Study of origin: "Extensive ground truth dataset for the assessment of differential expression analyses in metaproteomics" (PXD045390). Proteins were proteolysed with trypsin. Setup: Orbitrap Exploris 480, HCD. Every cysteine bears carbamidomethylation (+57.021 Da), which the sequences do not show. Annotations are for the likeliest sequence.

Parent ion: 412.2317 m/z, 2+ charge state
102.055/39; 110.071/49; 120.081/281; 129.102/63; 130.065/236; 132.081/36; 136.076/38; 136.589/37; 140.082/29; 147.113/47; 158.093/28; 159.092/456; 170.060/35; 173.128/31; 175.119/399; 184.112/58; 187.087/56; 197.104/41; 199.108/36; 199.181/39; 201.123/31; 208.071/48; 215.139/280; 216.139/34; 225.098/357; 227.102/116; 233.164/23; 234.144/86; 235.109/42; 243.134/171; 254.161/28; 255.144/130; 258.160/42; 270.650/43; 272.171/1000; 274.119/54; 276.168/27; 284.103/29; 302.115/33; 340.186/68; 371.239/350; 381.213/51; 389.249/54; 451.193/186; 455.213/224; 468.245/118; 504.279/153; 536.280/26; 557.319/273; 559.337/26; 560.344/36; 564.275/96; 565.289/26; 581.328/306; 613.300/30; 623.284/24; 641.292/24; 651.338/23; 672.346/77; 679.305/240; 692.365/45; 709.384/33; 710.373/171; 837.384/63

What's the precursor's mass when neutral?
It comes to 822.449 Da, via (m/z − 1.00728) × 2.

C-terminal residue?
Lysine, i.e. K.

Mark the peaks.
{"y1 +K": 147.113, "y2 +S": 234.144, "y3 +F": 381.213, "y4 +S": 468.245, "y5 +I": 581.328, "y6 +E": 710.373, "b2 +LE": 243.134, "y1-H2O": 129.102, "y6-H2O": 692.365, "a2": 215.139, "Imm-E": 102.055, "Imm-F": 120.081}

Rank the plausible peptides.
LEISFSK (99%)
Likely interfering peptide: SHPELDWVPR, 3+, precursor 412.54. Ions: y1 175.119, b2 225.098, y2 272.171, y3 371.239, b4 451.193, y4 557.319, b5 564.275, y5 672.346, b6 679.305